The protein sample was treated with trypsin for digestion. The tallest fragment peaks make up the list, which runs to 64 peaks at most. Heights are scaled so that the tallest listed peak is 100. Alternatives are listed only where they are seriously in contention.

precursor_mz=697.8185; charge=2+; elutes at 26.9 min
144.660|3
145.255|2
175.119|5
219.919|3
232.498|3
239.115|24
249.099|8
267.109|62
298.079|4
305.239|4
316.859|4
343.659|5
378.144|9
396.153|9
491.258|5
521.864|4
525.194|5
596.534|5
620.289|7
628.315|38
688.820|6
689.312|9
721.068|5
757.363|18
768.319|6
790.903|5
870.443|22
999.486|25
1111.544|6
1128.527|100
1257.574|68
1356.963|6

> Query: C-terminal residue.
Arginine, i.e. R.

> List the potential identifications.
HEEELEHQTSR 99%

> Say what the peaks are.
175.12 = y1, 239.12 = a2, 249.10 = b2-18, 267.11 = b2, 378.14 = b3-18, 396.15 = b3, 491.26 = y4, 525.19 = b4, 620.29 = y10-18(2+), 628.32 = y5, 688.82 = prec-18(2+), 689.31 = prec-17(2+), 757.36 = y6, 870.44 = y7, 999.49 = y8, 1128.53 = y9, 1257.57 = y10

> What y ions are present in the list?
y1, y4, y5, y6, y7, y8, y9 and y10.